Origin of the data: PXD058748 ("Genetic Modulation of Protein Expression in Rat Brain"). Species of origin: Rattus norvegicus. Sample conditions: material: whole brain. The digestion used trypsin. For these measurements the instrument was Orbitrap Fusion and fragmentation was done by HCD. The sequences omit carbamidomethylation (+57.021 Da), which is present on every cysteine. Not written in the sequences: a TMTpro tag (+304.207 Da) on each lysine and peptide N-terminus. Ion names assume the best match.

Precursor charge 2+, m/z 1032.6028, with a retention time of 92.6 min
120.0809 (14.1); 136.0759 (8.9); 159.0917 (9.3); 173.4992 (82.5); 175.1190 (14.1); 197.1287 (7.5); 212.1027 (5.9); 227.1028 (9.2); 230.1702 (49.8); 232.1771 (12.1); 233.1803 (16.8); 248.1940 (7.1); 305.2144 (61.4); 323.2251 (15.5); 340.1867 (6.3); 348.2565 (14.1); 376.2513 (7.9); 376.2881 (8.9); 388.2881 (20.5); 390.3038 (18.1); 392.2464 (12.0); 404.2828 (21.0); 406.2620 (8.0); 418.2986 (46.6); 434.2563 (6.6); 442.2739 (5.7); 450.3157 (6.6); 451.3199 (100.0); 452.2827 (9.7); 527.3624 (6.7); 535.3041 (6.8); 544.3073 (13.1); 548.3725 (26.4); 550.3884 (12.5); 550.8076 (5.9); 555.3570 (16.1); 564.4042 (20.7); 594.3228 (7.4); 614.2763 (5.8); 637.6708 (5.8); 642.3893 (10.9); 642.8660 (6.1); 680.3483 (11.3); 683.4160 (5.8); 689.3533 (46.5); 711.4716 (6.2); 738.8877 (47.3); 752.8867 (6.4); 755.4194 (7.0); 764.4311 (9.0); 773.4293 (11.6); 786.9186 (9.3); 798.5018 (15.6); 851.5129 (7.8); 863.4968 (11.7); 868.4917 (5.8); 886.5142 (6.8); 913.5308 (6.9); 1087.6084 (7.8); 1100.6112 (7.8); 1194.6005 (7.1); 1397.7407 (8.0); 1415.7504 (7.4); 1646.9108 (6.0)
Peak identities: tag ion 305.2144, a1 390.3038, b1 418.2986, y1 451.3199, a2 527.3624, y2 550.3884, b7++ 550.8076, b2 555.3570, b3 642.3893, b4 773.4293, y5 851.5129, b5 886.5142, b7 1100.6112, b10-H2O 1397.7407, b10 1415.7504, y12 1646.9108
Proposed sequence: LHSMIVDLDSVVK
How sure: confident
PTMs: only the fixed ones
Molecular formula: C80[13C]14H160N18[15N]4O26S
Monoisotopic mass: 2063.1946 Da
Precursor mass error: -1.7 ppm
Explained intensity: 33%
Bond coverage: 10 of 12
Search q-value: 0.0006
Measured neutral mass: 2063.191 Da
Residues whose order the peaks leave open: V6-D7, D9-S10